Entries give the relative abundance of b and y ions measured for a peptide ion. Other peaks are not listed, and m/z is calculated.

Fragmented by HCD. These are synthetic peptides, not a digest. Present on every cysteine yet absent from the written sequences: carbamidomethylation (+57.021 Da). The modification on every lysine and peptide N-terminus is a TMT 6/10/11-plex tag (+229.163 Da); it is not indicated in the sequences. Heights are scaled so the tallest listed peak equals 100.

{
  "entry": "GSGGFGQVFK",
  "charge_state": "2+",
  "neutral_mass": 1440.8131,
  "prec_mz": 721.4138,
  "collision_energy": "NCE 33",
  "masses": [287.1917, 374.2237, 376.2757, 431.2452, 488.2666, 523.3442, 622.4125, 635.3350, 692.3565, 750.4711, 807.4926, 820.4151, 919.4835, 954.5610, 1011.5825, 1066.5519, 1068.6040, 1155.6360],
  "heights": [22, 26, 94, 18, 23, 100, 47, 43, 24, 12, 46, 83, 64, 10, 10, 39, 23, 14],
  "annotation": ["b1", "b2", "y1", "b3", "b4", "y2", "y3", "b5", "b6", "y4", "y5", "b7", "b8", "y6", "y7", "b9", "y8", "y9"]
}

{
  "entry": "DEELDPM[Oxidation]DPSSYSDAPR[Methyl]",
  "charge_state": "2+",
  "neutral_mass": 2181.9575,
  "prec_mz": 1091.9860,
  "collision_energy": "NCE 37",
  "masses": [189.1346, 286.1874, 345.1971, 357.2245, 472.2514, 474.2397, 559.2834, 603.2823, 716.3664, 722.3468, 809.3788, 831.3934, 896.4108, 928.4461, 993.4636, 1075.4816, 1108.4906, 1190.5084, 1352.5787],
  "heights": [10, 8, 17, 51, 2, 14, 2, 29, 15, 2, 2, 100, 1, 2, 76, 1, 4, 5, 4],
  "annotation": ["y1", "y2", "b1", "y3", "y4", "b2", "y5", "b3", "b4", "y6", "y7", "b5", "y8", "b6", "y9", "b7", "y10", "b8", "y12"]
}

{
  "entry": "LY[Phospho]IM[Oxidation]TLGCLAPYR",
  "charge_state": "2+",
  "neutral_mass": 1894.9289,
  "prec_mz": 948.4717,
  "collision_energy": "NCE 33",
  "masses": [175.1190, 343.2543, 435.2350, 506.2722, 586.2839, 619.3562, 699.3680, 779.3868, 836.4083, 846.4034, 1050.5400, 1060.5352, 1310.6595, 1390.6713, 1461.7084],
  "heights": [63, 80, 100, 45, 48, 19, 39, 22, 74, 14, 34, 16, 16, 17, 22],
  "annotation": ["y1", "b1", "y3", "y4", "b2", "y5", "b3", "y6", "y7", "b4", "y9", "b6", "y11", "b9", "b10"]
}

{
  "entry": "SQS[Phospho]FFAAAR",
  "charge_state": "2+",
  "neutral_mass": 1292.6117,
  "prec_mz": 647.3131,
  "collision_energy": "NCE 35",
  "masses": [175.1190, 246.1561, 317.2022, 388.2303, 445.2608, 489.2157, 535.2987, 682.3671, 759.3276, 906.3960, 977.4331],
  "heights": [100, 14, 38, 24, 18, 5, 15, 32, 4, 6, 6],
  "annotation": ["y1", "y2", "b1", "y4", "b2", "y8 2+", "y5", "y6", "b4", "b5", "b6"]
}

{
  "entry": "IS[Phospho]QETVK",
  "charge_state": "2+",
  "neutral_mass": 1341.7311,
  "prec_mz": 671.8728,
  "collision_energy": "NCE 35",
  "masses": [343.2543, 376.2757, 475.3441, 510.2526, 576.3918, 705.4344, 767.3538, 833.4930],
  "heights": [78, 100, 28, 7, 41, 22, 7, 28],
  "annotation": ["b1", "y1", "y2", "b2", "y3", "y4", "b4", "y5"]
}

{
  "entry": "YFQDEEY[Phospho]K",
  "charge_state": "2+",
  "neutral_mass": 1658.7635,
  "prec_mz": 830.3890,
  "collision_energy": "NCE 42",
  "masses": [376.2757, 393.2336, 540.3019, 619.3054, 668.3605, 748.3480, 783.3875, 877.3906, 912.4301, 992.4175, 1041.4727, 1267.5446],
  "heights": [37, 100, 36, 19, 31, 5, 58, 7, 23, 9, 20, 4],
  "annotation": ["y1", "b1", "b2", "y2", "b3", "y3", "b4", "y4", "b5", "y5", "b6", "y7"]
}